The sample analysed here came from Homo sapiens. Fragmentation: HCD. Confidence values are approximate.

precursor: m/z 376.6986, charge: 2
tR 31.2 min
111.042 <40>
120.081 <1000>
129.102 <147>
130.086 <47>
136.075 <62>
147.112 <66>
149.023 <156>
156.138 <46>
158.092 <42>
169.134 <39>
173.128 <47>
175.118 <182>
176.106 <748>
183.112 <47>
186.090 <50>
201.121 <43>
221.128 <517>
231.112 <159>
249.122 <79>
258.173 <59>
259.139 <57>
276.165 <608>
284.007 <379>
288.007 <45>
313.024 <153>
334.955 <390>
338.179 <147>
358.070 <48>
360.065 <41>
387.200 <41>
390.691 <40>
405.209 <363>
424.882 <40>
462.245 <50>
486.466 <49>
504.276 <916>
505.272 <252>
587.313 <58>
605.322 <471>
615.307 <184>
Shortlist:
1. FTVETR (very strong)
Modified residues: none; Molecular formula: C33H53N9O11; Monoisotopic mass: 751.3865 Da; Precursor mass error: -5.1 ppm; Observed mass: 751.383 Da
Peak assignments:
  120.081 imm. F
  158.092 y1-NH3
  173.128 internal-TV-CO
  175.118 y1
  183.112 internal-TV-H2O
  201.121 internal-TV
  221.128 a2
  231.112 b2-H2O
  249.122 b2
  259.139 y2-NH3
  276.165 y2
  387.200 y3-H2O
  405.209 y3
  504.276 y4
  587.313 y5-H2O
  605.322 y5